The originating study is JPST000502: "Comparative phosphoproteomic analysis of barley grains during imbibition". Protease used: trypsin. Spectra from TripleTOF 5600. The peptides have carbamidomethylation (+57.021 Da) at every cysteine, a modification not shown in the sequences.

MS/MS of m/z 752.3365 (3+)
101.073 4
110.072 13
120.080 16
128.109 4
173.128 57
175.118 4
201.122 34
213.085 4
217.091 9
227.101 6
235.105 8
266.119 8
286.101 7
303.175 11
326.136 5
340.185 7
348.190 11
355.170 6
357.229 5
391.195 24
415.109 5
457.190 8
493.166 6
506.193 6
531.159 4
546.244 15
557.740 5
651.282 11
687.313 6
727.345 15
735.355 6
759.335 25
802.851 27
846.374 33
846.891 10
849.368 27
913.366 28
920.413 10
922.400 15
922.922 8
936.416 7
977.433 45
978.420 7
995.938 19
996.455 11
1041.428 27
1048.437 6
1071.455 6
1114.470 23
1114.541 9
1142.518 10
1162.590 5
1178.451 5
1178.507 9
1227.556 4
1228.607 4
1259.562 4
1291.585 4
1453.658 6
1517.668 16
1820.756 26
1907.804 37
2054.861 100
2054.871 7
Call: TVFSESSPELHGAPM[Oxidation]YDSER
Probability correct: 99%
Mods: oxidation on M15 | Calculated monoisotopic mass: 2253.9848 Da | Error: +1.3 ppm | Share of listed intensity explained: 56% | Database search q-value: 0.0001 | Residues the ladder does not order: T1-V2, P8-E9, L10-H11, G12-A13, P14-D17, S18-E19
Annotated peaks:
101.073 4 n/a
110.072 13 immonium H
120.080 16 immonium F
128.109 4 n/a
173.128 57 a(2)
175.118 4 y(1)
201.122 34 b(2)
213.085 4 n/a
217.091 9 n/a
227.101 6 internal PE
235.105 8 n/a
266.119 8 n/a
286.101 7 n/a
303.175 11 n/a
326.136 5 y(5)-H2O++
340.185 7 internal PEL
348.190 11 b(3)
355.170 6 n/a
357.229 5 n/a
391.195 24 y(3)
415.109 5 n/a
457.190 8 y(7)++
493.166 6 n/a
506.193 6 n/a
531.159 4 n/a
546.244 15 n/a
557.740 5 n/a
651.282 11 y(5)-H2O
687.313 6 n/a
727.345 15 n/a
735.355 6 n/a
759.335 25 y(13)++
802.851 27 y(14)++
846.374 33 y(15)++
846.891 10 n/a
849.368 27 y(7)-CH4SO
913.366 28 y(7)
920.413 10 y(8)-CH4SO
922.400 15 n/a
922.922 8 n/a
936.416 7 n/a
977.433 45 y(9)-CH4SO
978.420 7 n/a
995.938 19 n/a
996.455 11 n/a
1041.428 27 y(9)
1048.437 6 n/a
1071.455 6 n/a
1114.470 23 n/a
1114.541 9 n/a
1142.518 10 n/a
1162.590 5 n/a
1178.451 5 n/a
1178.507 9 n/a
1227.556 4 n/a
1228.607 4 n/a
1259.562 4 n/a
1291.585 4 y(11)
1453.658 6 y(13)-CH4SO
1517.668 16 y(13)
1820.756 26 y(16)
1907.804 37 y(17)
2054.861 100 n/a
2054.871 7 y(18)